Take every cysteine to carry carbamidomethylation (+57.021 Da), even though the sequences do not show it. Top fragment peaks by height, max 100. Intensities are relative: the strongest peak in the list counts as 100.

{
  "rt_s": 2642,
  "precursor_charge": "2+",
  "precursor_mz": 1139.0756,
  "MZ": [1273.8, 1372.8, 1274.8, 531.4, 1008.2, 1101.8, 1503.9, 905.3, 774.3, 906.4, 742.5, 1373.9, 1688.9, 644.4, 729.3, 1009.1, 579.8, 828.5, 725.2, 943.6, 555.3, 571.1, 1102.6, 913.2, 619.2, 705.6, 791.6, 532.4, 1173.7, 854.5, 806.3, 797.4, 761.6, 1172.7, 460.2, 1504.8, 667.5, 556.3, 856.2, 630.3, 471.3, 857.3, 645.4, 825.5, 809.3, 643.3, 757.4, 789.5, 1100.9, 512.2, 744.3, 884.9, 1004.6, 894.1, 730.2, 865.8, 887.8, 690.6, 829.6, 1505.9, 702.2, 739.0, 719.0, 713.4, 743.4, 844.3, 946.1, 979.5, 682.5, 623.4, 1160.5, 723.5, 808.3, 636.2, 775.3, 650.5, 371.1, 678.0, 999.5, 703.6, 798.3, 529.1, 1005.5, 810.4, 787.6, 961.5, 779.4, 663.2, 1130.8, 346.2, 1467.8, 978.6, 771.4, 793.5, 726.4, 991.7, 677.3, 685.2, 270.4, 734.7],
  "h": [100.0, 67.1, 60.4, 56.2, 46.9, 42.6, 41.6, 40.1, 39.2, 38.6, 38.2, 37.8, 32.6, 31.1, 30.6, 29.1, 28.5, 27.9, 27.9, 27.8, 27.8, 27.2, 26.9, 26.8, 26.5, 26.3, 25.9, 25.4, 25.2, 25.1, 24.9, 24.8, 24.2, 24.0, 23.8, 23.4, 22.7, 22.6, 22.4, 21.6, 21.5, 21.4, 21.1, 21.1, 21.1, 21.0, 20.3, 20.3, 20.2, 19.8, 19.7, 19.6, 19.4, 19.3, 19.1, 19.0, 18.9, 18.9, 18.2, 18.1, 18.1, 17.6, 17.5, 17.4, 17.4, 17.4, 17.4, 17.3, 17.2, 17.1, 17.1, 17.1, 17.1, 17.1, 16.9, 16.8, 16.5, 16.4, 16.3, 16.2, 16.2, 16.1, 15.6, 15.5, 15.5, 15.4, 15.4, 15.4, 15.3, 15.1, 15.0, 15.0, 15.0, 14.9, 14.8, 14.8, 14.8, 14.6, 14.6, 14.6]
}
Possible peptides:
  VYGPDGGQMVTASADALIAEIAK: 0.99
PTMs: none | Formula: C99H161N25O34S | Precursor mass error: +0.4 ppm | Matched intensity: 36% | Cleavages seen: 14 of 22 | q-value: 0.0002
Explained peaks:
460.2  y4
531.4  y5
644.4  y6
757.4  y7
774.3  b8
775.3  b8 M+1
828.5  y8
829.6  y8 M+1
905.3  b9
943.6  y9
979.5  y20(2+)
1004.6  b10
1005.5  b10 M+1
1008.2  y21(2+)
1101.8  y11
1102.6  y11 M+1
1172.7  y12
1273.8  y13
1274.8  y13 M+1
1372.8  y14
1373.9  y14 M+1
1503.9  y15
1504.8  y15 M+1
1688.9  y17

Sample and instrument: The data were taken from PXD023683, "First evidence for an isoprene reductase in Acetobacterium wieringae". Recorded for this sample: organism: enrichment culture (Acetobacterium wieringae and Comamonas sp.); material: cells; medium: H2/bicarbonate minimal medium; treatment: isoprene; time: 10 days. The proteins underwent trypsin digestion. Recorded with HCD fragmentation (instrument: Orbitrap Fusion Lumos). The fragment scans are low resolution (about ±0.5 m/z).